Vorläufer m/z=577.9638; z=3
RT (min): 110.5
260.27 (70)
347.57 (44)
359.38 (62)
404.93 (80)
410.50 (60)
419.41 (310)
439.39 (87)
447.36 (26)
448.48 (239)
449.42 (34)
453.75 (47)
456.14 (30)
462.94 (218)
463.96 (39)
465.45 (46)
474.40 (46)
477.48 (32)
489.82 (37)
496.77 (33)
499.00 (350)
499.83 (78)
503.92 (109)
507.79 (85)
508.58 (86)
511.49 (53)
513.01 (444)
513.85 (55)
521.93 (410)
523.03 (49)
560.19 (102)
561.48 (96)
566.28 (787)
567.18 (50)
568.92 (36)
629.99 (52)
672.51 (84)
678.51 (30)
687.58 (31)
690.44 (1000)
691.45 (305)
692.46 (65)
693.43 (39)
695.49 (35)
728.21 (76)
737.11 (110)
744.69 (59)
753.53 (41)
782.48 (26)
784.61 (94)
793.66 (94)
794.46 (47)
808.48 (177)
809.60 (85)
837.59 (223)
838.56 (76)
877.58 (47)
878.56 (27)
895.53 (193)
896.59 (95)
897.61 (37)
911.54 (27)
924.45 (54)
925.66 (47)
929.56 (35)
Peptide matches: {"GDSSTARMAIAPSAGALR": "40%"}
Precursor neutral mass: 1730.870 Da
Peak labels:
* 359.38 = y3
* 419.41 = y9-H2O^2
* 439.39 = b9^2
* 462.94 = y14^3
* 737.11 = y15^2

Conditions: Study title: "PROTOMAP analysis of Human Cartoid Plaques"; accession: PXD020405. This sample is of Homo sapiens origin. Recorded for this sample: material: carotid atherosclerotic plaque tissue; clinical group: carotid atherosclerosis; method: SDS-PAGE in-gel tryptic digest, label-free LC-MS/MS; fraction: gel band 7. Proteins were subjected to digestion with trypsin. Tandem mass spectra were obtained by CID. The fragment scans are low resolution (about ±0.5 m/z).